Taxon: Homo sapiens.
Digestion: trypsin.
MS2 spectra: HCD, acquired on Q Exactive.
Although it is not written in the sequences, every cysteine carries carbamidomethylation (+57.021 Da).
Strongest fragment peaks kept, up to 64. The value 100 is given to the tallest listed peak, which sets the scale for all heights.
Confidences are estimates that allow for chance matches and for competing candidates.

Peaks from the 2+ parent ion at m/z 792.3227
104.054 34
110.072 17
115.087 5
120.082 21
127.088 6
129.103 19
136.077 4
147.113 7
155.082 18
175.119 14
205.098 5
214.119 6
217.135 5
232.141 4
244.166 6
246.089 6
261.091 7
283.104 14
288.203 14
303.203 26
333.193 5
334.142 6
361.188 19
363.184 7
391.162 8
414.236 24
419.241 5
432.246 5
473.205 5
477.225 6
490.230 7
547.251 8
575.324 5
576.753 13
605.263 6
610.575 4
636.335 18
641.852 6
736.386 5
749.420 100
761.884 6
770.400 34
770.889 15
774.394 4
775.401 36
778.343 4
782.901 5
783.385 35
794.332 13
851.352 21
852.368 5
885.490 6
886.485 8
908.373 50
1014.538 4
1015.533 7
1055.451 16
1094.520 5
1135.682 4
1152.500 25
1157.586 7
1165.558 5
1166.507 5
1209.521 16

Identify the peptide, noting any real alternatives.
1. GGMEGPFGGGMENMGR (confidence 99%)

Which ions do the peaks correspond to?
immonium M 104.054, immonium F 120.082, y1+ 175.119, y2+ 232.141, b3+ 246.089, y3+ 363.184, y4+ 477.225, y11++ 576.753, y12++ 605.263, y7+ 794.332, y8+ 851.352, y9+ 908.373, y10+ 1055.451, y11+ 1152.500, y12+ 1209.521

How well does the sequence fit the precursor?
The calculated value is m/z 792.3236, and the resulting error is -1.1 ppm.

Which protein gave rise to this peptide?
Heterogeneous nuclear ribonucleoprotein M (HNRNPM, P52272), residues 347 to 362.